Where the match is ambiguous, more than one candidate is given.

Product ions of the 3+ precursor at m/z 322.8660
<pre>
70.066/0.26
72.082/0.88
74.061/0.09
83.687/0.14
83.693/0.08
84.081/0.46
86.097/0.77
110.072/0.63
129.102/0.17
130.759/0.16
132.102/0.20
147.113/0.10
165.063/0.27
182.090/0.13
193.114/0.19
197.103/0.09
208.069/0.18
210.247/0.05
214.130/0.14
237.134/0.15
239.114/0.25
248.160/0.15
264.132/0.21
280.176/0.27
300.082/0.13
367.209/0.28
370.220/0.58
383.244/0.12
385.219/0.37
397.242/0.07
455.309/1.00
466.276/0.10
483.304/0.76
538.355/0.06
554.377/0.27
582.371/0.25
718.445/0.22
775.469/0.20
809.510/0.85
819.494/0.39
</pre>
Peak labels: a5+ = 455.31, imm. V = 72.08, imm. L/I = 86.10, b5+ = 483.30, imm. H = 110.07, b4+ = 370.22, imm. K-NH3 = 84.08, y3+ = 385.22, y3-H2O+ = 367.21, a6+ = 554.38, b6+ = 582.37, int. HT = 239.11, y3++ = 193.11, y1-H2O+ = 129.10, y2+ = 248.16, int. VH = 237.13, b2+ = 214.13, b5-NH3+ = 466.28, y1+ = 147.11, b2-NH3+ = 197.10, y1++ = 74.06
Candidates, best first: {"GRVGLVHTK": 0.99}
PTMs: none | Chemical formula: C42H75N15O11 | Calculated monoisotopic mass: 965.5770 Da | Explained intensity: 66% | Cleavages seen: 6 of 8 | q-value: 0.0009 | Taxon: Homo sapiens | Precursor neutral mass: 965.576 Da | Order taken from the database: G1-R2, V3-G4

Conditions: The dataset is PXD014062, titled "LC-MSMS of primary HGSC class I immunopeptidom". Taxon: Homo sapiens. The experiment did not involve protease digestion of the sample. MS used: Q Exactive HF.